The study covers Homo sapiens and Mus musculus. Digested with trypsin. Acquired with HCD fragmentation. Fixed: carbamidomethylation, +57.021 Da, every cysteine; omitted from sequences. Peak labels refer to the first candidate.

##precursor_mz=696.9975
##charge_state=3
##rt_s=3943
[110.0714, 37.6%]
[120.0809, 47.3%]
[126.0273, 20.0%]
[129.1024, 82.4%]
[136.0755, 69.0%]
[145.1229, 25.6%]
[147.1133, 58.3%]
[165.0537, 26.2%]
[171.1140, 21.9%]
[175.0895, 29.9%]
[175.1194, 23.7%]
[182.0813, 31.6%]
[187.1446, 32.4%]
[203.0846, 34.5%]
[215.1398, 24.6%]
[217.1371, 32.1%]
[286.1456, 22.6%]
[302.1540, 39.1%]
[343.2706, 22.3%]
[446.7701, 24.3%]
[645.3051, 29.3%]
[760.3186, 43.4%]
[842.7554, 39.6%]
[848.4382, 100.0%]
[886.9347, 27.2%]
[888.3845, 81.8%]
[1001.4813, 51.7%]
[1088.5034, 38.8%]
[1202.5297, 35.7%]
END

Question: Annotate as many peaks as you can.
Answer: {"y1": 182.0813, "y5": 645.3051, "y6": 760.3186, "y7": 888.3845, "y10": 1202.5297, "b2": 203.0846, "b3": 302.1540, "b10": 1001.4813, "b11": 1088.5034, "a2": 175.0895, "internal AV": 171.1140, "immonium Y": 136.0755}

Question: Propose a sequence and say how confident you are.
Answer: MAVLANGVMNSLQDRYGSY
Confidence: 99%

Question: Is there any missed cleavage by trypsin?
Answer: The enzyme failed to cut after R15, giving a count of 1.

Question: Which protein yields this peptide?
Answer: ADP-ribosylation factor GTPase-activating protein 2 (ARFGAP2, Q8N6H7, Homo sapiens), residues 503 to 521; it is shared, with other genes numbering 1.

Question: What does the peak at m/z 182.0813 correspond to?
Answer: The peak at m/z 182.0813 comes from y1, that is, the last residue (Y), charge 1+.

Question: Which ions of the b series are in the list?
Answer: b2, b3, b10 and b11.